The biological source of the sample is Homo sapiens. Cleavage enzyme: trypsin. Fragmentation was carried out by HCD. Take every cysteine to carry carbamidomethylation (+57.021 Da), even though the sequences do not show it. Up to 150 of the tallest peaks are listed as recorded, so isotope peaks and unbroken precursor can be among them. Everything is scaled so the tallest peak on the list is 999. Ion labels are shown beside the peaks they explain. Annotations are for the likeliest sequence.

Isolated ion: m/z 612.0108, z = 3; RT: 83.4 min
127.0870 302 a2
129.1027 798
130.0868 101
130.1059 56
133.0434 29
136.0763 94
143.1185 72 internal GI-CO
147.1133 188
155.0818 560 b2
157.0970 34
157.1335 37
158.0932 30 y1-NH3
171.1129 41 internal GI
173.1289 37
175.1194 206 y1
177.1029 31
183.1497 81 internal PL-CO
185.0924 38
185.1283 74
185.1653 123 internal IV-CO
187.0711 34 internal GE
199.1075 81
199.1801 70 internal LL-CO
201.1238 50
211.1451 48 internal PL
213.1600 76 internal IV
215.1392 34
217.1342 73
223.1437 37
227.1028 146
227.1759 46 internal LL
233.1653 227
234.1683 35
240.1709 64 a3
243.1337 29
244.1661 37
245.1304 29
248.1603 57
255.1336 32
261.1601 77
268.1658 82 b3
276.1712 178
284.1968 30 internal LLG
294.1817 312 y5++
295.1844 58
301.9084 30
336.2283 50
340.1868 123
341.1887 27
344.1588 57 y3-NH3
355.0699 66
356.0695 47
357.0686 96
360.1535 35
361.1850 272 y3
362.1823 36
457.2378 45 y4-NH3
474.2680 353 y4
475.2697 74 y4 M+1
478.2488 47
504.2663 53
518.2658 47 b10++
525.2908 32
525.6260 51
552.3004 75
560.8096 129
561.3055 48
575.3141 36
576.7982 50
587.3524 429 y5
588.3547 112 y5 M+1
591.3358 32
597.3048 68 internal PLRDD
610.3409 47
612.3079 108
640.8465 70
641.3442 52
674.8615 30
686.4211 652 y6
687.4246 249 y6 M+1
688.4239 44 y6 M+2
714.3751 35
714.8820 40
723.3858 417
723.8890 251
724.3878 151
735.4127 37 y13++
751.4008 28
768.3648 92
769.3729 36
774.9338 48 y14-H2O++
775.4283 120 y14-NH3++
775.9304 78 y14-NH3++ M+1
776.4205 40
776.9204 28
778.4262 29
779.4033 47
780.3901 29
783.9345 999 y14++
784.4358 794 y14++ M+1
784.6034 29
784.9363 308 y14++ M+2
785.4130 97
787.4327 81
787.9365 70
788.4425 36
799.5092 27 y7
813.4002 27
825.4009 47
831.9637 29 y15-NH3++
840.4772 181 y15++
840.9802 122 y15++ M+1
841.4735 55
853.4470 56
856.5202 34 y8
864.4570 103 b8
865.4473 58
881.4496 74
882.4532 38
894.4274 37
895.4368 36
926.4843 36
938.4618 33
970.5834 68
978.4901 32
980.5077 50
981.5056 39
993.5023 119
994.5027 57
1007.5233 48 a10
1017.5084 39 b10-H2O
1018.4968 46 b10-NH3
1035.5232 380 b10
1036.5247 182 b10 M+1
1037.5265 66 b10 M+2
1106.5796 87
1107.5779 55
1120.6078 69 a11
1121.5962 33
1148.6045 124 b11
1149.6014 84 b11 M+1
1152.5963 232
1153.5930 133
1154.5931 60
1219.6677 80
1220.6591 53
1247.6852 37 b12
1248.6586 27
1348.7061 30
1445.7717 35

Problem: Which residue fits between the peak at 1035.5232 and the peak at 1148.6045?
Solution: That is a gap of 113.0813, so it matches leucine or isoleucine (L/I) (residue mass 113.0841).

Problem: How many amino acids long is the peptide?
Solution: 17 residues.

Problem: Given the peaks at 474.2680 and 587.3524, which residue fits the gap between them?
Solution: The two peaks differ by 113.0844; this matches leucine or isoleucine (L/I), residue mass 113.0841.

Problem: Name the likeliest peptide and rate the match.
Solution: GPLPLRDDNGIVLLGER, 0.99

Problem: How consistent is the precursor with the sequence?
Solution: By calculation the m/z is 612.0109, which means an error of -0.1 ppm.

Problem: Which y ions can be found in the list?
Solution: y1, y3, y4, y5, y6, y7, y8, y13, y14 and y15.

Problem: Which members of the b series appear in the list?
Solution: b2, b3, b8, b10, b11 and b12.

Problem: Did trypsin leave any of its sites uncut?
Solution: Cleavage did not occur after R6; the total is 1.